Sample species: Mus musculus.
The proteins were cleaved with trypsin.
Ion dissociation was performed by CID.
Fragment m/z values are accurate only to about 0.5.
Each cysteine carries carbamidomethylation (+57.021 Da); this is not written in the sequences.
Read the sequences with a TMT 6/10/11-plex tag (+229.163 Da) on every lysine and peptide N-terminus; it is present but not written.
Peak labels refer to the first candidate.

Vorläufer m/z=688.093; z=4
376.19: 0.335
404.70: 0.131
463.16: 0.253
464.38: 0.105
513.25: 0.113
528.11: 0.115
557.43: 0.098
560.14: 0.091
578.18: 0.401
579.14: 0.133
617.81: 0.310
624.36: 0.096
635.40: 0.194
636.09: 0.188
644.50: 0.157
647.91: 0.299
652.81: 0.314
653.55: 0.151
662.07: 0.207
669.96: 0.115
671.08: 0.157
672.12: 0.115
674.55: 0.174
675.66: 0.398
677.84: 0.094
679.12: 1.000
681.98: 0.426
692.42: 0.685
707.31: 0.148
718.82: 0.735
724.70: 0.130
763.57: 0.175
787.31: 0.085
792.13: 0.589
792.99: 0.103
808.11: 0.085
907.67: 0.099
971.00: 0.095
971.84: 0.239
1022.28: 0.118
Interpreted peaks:
- y1 +K, 376.19
- y2 +S, 463.16
- y3 +D, 578.18
- y4 +E, 707.31
- y5 +T, 808.11
- y5++, 404.70
- b8++, 528.11
- b10++ +SQ, 636.09
- b11++ +L, 692.42
- b16++, 971.84
- y3-H2O, 560.14
- b17++ or y7-NH3, 1022.28
- y3 13C, 579.14
Rank 1: LTFHGAAQSQLPDDCATEDSK (0.99)
Formula: C111[13C]8H187N29[15N]2O41S; Monoisotopic mass: 2748.3431 Da; Neutral mass: 2748.343 Da; Residues the ladder does not order: L1-Q8, S9-Q10, P12-A16